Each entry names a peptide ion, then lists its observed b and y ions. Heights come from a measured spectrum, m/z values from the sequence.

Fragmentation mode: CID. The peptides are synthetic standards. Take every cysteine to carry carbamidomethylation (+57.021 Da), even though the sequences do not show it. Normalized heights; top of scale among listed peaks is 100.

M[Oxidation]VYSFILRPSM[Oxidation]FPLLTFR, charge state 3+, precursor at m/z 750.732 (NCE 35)
  1002.542  100 y16 2+
  921.011  48 y15 2+
  877.495  22 y14 2+
  803.961  21 y13 2+
  690.876  13 y11 2+
  612.826  13 y10 2+
  410.174  12 b3
  1224.645  7 y10
  870.443  6 b7
  679.336  6 b11 2+
  1026.544  6 b8
  497.206  5 b4
  513.776  5 b8 2+
  644.275  4 b5
  247.111  4 b2
  914.480  3 b15 2+
  649.403  3 y5
  1052.077  3 y17 2+
  893.524  2 y7
  536.319  2 y4
  520.784  2 y8 2+
  605.818  1 b10 2+
  857.938  1 b14 2+
  562.302  1 b9 2+
  801.396  1 b13 2+
  746.456  1 y6
  423.235  1 y3
  564.299  1 y9 2+
  325.205  1 y5 2+
  1127.592  1 y9
  1040.560  1 y8
  757.359  1 b6
  1210.629  1 b10
  1038.538  1 b17 2+
  447.266  1 y7 2+
  322.187  1 y2
  1123.597  1 b9
  1357.664  1 b11
  212.121  1 y3 2+
  747.419  1 y12 2+
  1504.733  1 b12
  1380.746  1 y11
  268.663  1 y4 2+

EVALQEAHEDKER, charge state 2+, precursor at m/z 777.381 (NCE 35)
  663.326  100 y11 2+
  884.422  91 y7
  1013.465  78 y8
  813.385  74 y6
  432.257  71 y3
  1122.506  65 b10
  712.860  54 y12 2+
  627.807  52 y10 2+
  1141.523  50 y9
  676.326  43 y5
  547.283  39 y4
  1007.479  29 b9
  878.437  19 b8
  741.378  17 b7
  571.265  17 y9 2+
  300.155  15 b3
  670.341  13 b6
  1325.644  8 y11
  304.162  8 y2
  541.298  8 b5
  1379.644  8 b12
  1250.601  6 b11
  413.239  6 b4
  507.236  6 y8 2+
  625.804  4 b11 2+
  1254.607  4 y10
  407.196  4 y6 2+
  504.243  1 b9 2+
  229.118  1 b2

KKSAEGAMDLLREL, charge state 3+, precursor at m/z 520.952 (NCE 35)
  530.330  100 y4
  715.377  88 b13 2+
  459.721  67 b9 2+
  758.441  65 y6
  643.414  46 y5
  417.246  41 y3
  402.208  35 b8 2+
  650.856  28 b12 2+
  672.367  27 b7
  572.805  26 b11 2+
  445.244  23 y7 2+
  509.273  13 y9 2+
  544.309  11 b5
  889.481  11 y7
  803.408  10 b8
  322.211  9 y5 2+
  336.687  8 b7 2+
  379.724  7 y6 2+
  601.330  6 b6
  261.145  6 y2
  918.435  5 b9
  415.266  4 b4
  609.313  3 y11 2+
  272.658  2 b5 2+
  344.229  1 b3
  265.668  1 y4 2+
  257.197  1 b2
  1031.519  1 b10
  301.169  1 b6 2+
  516.263  1 b10 2+
  1017.540  1 y9
  960.518  1 y8
  1217.620  1 y11
  1144.603  1 b11
  209.126  1 y3 2+
  208.137  1 b4 2+
  1304.651  1 y12

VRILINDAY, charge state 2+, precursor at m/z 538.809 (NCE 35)
  355.240  100 b6 2+
  895.536  86 b8
  253.118  70 y2
  448.272  64 b8 2+
  595.272  51 y5
  595.429  51 b5
  482.188  45 y4
  482.345  45 b4
  182.081  35 y1
  824.499  24 b7
  412.753  19 b7 2+
  709.472  14 b6
  821.440  6 y7
  368.145  5 y3
  256.177  4 b2
  369.261  3 b3
  708.356  2 y6
  489.274  1 y8 2+
  298.218  1 b5 2+
  977.541  1 y8

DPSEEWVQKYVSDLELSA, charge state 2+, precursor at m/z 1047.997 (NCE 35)
  1003.473  100 b17 2+
  959.957  66 b16 2+
  903.415  59 b15 2+
  1361.637  41 b11
  996.488  18 y9
  843.352  18 b7
  1448.669  17 b12
  971.411  13 b8
  558.204  13 b5
  1262.569  13 b10
  734.357  12 y7
  941.957  12 y16 2+
  1099.505  11 b9
  1676.780  10 b14
  838.894  10 b14 2+
  990.483  10 y17 2+
  1563.696  10 b13
  1124.583  9 y10
  782.352  7 b13 2+
  833.920  7 y14 2+
  1252.642  7 y11
  833.425  7 y8
  1351.710  6 y12
  744.284  6 b6
  898.441  6 y15 2+
  1805.823  6 b15
  532.298  5 y5
  419.214  4 y4
  724.838  3 b12 2+
  429.162  2 b4
  681.322  2 b11 2+
  647.325  2 y6
  550.256  2 b9 2+
  1666.832  1 y14
  1537.790  1 y13
  769.398  1 y13 2+
  676.359  1 y12 2+
  1882.907  1 y16
  1918.907  1 b16

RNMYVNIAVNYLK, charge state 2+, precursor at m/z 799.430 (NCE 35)
  778.366  100 b6
  669.835  78 b11 2+
  962.488  75 b8
  664.324  63 b5
  664.358  63 y11 2+
  1175.599  58 b10
  1061.556  57 b9
  891.451  48 b7
  707.409  37 y6
  1338.662  31 b11
  1451.746  31 b12
  537.303  29 y4
  636.372  28 y5
  446.229  24 b7 2+
  1033.604  20 y9
  721.379  19 y12 2+
  726.377  19 b12 2+
  423.260  19 y3
  481.747  15 b8 2+
  934.536  15 y8
  588.303  12 b10 2+
  517.306  11 y9 2+
  820.493  11 y7
  1441.751  10 y12
  260.197  8 y2
  565.255  7 b4
  271.151  6 b2
  402.192  6 b3
  1196.667  4 y10
  354.208  3 y6 2+
  1327.708  3 y11

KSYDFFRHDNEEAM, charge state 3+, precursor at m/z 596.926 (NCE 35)
  820.360  100 b13 2+
  784.842  59 b12 2+
  830.838  27 y13 2+
  720.321  9 b11 2+
  648.277  8 y10 2+
  494.225  6 b4
  655.799  6 b10 2+
  221.095  4 y2
  472.735  4 b7 2+
  501.209  3 y8 2+
  788.361  3 b6
  708.250  2 y6
  787.322  2 y12 2+
  350.138  2 y3
  641.293  1 b5
  479.181  1 y4
  379.198  1 b3
  423.158  1 y7 2+
  216.134  1 b2
  845.309  1 y7
  705.791  1 y11 2+
  1001.411  1 y8
  1148.479  1 y9
  944.462  1 b7

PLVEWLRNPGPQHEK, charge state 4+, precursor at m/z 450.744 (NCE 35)
  504.785  100 b8 2+
  530.611  81 y13 3+
  638.326  66 y5
  681.357  55 y11 2+
  581.822  41 b10 2+
  568.306  33 y14 3+
  319.666  33 y5 2+
  745.879  32 y12 2+
  439.255  30 b4
  551.955  29 b14 3+
  531.776  25 y9 2+
  396.704  21 y7 2+
  413.214  19 y3
  588.318  18 y10 2+
  211.144  15 b2
  508.941  13 b13 3+
  541.273  10 y4
  310.213  9 b3
  354.853  7 y9 3+
  276.155  7 y2
  694.378  5 b12 2+
  695.347  5 y6
  795.413  5 y13 2+
  625.334  4 b5
  497.588  4 y12 3+
  213.447  4 y5 3+
  147.113  3 y1
  348.177  3 y6 2+
  738.419  2 b6
  302.819  2 y8 3+
  392.548  2 y10 3+
  792.400  1 y7
  762.907  1 b13 2+
  630.348  1 b11 2+
  1008.562  1 b8
  271.140  1 y4 2+
  894.520  1 b7
  207.111  1 y3 2+
  454.574  1 y11 3+
  232.454  1 y6 3+
  906.443  1 y8
  1162.637  1 b10
  138.410  1 y3 3+
  181.096  1 y4 3+
  851.955  1 y14 2+

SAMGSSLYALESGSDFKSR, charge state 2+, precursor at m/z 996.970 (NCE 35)
  883.427  100 y8
  1196.591  100 y11
  1197.546  91 b12
  1012.469  84 y9
  1359.654  79 y12
  1125.553  75 y10
  537.314  73 y4
  917.936  54 y17 2+
  796.395  49 y7
  797.350  33 b8
  852.415  32 y16 2+
  780.389  27 y14 2+
  739.373  15 y6
  1472.738  13 y13
  981.471  12 b10
  1559.770  11 y14
  652.341  11 y5
  1110.514  10 b11
  868.387  9 b9
  823.905  9 y15 2+
  1456.626  9 b15
  634.286  8 b7
  953.454  8 y18 2+
  909.914  6 b18 2+
  866.398  6 b17 2+
  1341.599  6 b14
  390.246  6 y3
  736.873  6 y13 2+
  1703.823  4 y16
  680.331  4 y12 2+
  1731.789  3 b17
  434.170  3 b5
  521.202  3 b6
  563.280  3 y10 2+
  1646.802  3 y15
  347.138  3 b4
  1818.821  2 b18
  1603.694  2 b16
  1254.567  1 b13
  290.117  1 b3
  1834.864  1 y17

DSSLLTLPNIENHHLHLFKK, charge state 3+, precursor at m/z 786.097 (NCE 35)
  921.013  100 y15 2+
  813.947  72 y13 2+
  977.555  65 y16 2+
  870.489  30 y14 2+
  1077.613  12 y18 2+
  1034.097  11 y17 2+
  516.266  9 b5
  730.398  6 b7
  672.419  5 y5
  617.314  4 b6
  708.399  4 y11 2+
  403.182  4 b4
  1105.589  4 b19 2+
  1183.620  3 b11
  587.336  3 y9 2+
  1041.542  2 b18 2+
  968.008  2 b17 2+
  290.098  2 b3
  765.420  2 y12 2+
  911.466  2 b16 2+
  1173.664  1 y9
  651.857  1 y10 2+
  1054.578  1 b10
  393.255  1 y6 2+
  827.451  1 b8
  422.276  1 y3
  941.494  1 b9
  842.936  1 b15 2+
  530.314  1 y8 2+
  1059.621  1 y8
  535.360  1 y4
  1302.707  1 y10
  268.184  1 y4 2+
  275.208  1 y2
  1415.791  1 y11

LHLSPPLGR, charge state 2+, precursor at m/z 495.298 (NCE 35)
  739.446  100 y7
  251.150  63 b2
  626.362  59 y6
  364.234  48 b3
  539.330  37 y5
  438.756  26 y8 2+
  451.266  21 b4
  442.277  3 y4
  175.119  1 y1
  815.477  1 b8
  758.456  1 b7
  876.505  1 y8
  232.140  1 y2
  323.190  1 b6 2+
  313.685  1 y6 2+
  548.319  1 b5
  226.137  1 b4 2+
  408.242  1 b8 2+
  345.224  1 y3
  270.169  1 y5 2+
  370.227  1 y7 2+
  379.732  1 b7 2+
  645.372  1 b6

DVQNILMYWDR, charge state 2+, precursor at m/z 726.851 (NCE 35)
  883.413  100 y6
  570.288  56 b5
  639.289  53 y4
  770.329  50 y5
  619.803  34 y9 2+
  683.372  32 b6
  476.225  31 y3
  814.413  29 b7
  977.476  26 b8
  1110.540  13 y8
  1163.555  12 b9
  457.204  8 b4
  996.497  7 y7
  290.146  7 y2
  343.161  4 b3
  1238.599  3 y9
  1278.582  2 b10
  669.337  1 y10 2+
  442.210  1 y6 2+
  215.103  1 b2
  498.752  1 y7 2+
  1337.667  1 y10

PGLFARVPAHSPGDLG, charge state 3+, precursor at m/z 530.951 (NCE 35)
  701.865  100 b14 2+
  758.407  18 b15 2+
  567.314  17 b11 2+
  747.397  15 y15 2+
  662.344  12 y13 2+
  718.886  12 y14 2+
  523.798  12 b10 2+
  458.225  9 y5
  644.352  6 b13 2+
  425.706  6 y9 2+
  588.810  6 y12 2+
  545.257  5 y6
  371.224  3 b7 2+
  189.123  3 y2
  850.405  3 y9
  268.166  2 b3
  486.271  2 b5
  321.690  2 b6 2+
  415.234  2 b4
  741.441  2 b7
  682.315  1 y7
  553.291  1 y11 2+
  455.269  1 b9 2+
  155.081  1 b2
  909.531  1 b9
  475.241  1 y10 2+
  949.474  1 y10
  304.150  1 y3
  642.372  1 b6
  419.750  1 b8 2+
  615.841  1 b12 2+
  1046.589  1 b10
  1133.621  1 b11
  377.180  1 y8 2+
  838.493  1 b8

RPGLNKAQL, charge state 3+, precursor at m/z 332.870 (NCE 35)
  433.254  100 b8 2+
  254.161  38 b2
  424.267  32 b4
  372.224  28 y7 2+
  573.336  17 y5
  311.183  14 b3
  132.102  10 y1
  287.171  9 y5 2+
  369.224  6 b7 2+
  269.658  5 b5 2+
  459.293  5 y4
  212.637  4 b4 2+
  343.713  2 y6 2+
  260.160  1 y2
  538.310  1 b5
  127.584  1 b2 2+
  230.150  1 y4 2+
  156.095  1 b3 2+
  333.706  1 b6 2+
  666.405  1 b6
  743.441  1 y7
  686.420  1 y6
  331.198  1 y3